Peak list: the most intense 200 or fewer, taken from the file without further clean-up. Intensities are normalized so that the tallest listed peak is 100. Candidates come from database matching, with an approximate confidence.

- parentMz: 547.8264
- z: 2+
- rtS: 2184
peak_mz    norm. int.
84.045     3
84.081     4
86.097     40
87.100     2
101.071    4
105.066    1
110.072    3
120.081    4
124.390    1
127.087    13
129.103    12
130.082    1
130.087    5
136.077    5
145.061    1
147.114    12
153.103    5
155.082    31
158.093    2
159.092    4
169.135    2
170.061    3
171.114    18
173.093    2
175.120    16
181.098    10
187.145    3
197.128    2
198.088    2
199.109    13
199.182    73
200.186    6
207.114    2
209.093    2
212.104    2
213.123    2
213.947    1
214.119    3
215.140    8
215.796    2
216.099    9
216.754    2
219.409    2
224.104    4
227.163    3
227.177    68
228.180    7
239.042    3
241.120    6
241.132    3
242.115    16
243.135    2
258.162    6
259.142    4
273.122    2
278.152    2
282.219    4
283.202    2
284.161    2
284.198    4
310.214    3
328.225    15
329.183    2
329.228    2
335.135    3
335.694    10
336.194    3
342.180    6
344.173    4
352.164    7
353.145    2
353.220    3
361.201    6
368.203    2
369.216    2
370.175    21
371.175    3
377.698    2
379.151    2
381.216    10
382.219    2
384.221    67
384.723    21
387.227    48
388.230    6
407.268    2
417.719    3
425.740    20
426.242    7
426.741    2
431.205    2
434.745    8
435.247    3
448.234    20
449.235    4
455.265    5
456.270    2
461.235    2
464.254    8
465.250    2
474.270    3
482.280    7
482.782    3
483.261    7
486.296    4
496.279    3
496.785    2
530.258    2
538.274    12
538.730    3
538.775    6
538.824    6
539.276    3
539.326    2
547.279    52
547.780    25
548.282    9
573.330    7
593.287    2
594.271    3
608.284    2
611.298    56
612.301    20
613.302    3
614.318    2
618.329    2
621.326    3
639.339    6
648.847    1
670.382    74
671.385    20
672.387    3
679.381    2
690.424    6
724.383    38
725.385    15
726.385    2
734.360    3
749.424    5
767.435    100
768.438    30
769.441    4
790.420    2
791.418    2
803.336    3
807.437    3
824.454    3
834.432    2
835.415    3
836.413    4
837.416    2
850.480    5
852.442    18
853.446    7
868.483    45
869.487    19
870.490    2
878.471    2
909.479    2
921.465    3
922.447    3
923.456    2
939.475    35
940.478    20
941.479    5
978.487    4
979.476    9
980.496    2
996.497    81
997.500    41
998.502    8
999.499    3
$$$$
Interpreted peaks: y1 147.11, y3 387.23, y4 486.30, y5 573.33, y6 670.38, y6^2 335.69, y7 767.44, y7^2 384.22, y8 868.48, y8^2 434.75, b2 227.18, b3 328.23, y1-18 129.10, y1-17 130.09, y3-18 369.22, y7-18 749.42, y8-18 850.48, y8-18^2 425.74, y9-18^2 482.28, b3-18 310.21, b4-18 407.27, b7-18 690.42, a2 199.18, precursor-18^2 538.82, int VP-28 169.14, int TP-28 171.11, int TP-18 181.10, int LT-28 187.15, int VP 197.13, int TP 199.11, int PE(+14.02)-28 213.12, int LT 215.14, int PE(+14.02) 241.12, int PSV 284.16, int PPSV 381.22, int PPSVPE(+14.02) 621.33, immonium K-17 84.08, immonium L/I 86.10, immonium L/I iso1 87.10, a2 iso1 200.19, b2 iso1 228.18, b3 iso1 329.23, y6^2 iso1 336.19, int PPSV iso1 382.22, y7^2 iso1 384.72, y3 iso1 388.23, y8-18^2 iso1 426.24, y8-18^2 iso2 426.74, y8^2 iso1 435.25, y9-18^2 iso1 482.78, precursor-18^2 iso1 539.33, y6 iso1 671.39, y6 iso2 672.39, y7 iso1 768.44, y7 iso2 769.44, y8 iso1 869.49, y8 iso2 870.49
Plausible peptides:
- LLTPPSVPE(+14.02)K (fairly high)
Intensity explained: 51% | Backbone bonds with an ion: 7 of 9 | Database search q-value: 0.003

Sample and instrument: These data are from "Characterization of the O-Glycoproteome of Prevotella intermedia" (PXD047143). The sample was taken from Prevotella intermedia ATCC 25611 = DSM 20706. Sample details: strain: ATCC 25611. Enzyme: trypsin. Spectra were acquired on Orbitrap Fusion Lumos.